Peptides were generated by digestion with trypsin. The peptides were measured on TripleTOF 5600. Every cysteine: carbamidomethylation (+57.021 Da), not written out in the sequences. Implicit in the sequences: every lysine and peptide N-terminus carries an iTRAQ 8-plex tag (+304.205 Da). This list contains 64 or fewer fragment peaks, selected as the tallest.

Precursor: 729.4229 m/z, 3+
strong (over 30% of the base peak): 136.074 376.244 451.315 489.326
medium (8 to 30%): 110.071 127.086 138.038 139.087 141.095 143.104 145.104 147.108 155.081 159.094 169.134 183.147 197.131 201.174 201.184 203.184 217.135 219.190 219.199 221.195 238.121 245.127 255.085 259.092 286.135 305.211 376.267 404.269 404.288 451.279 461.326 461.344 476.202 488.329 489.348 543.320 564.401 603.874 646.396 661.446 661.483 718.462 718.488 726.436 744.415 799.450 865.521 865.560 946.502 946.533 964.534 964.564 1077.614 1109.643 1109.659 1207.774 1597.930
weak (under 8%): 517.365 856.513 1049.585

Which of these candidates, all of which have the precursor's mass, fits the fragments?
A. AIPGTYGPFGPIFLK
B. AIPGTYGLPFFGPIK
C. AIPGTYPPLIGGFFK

AIPGTYGLPFFGPIK, choice B. The counts of b and y ions that match are 5 for A, 10 for B and 3 for C.

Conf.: 99%
Matched peaks: {"136.074": "Imm-Y", "305.211": "whole tag", "376.244": "b1", "451.315": "y1", "461.344": "a2", "489.326": "b2", "564.401": "y2", "661.446": "y3", "718.488": "y4", "726.436": "b5-18", "865.560": "y5", "946.533": "b7-18", "964.534": "b7", "1077.614": "b8", "1109.659": "y7"}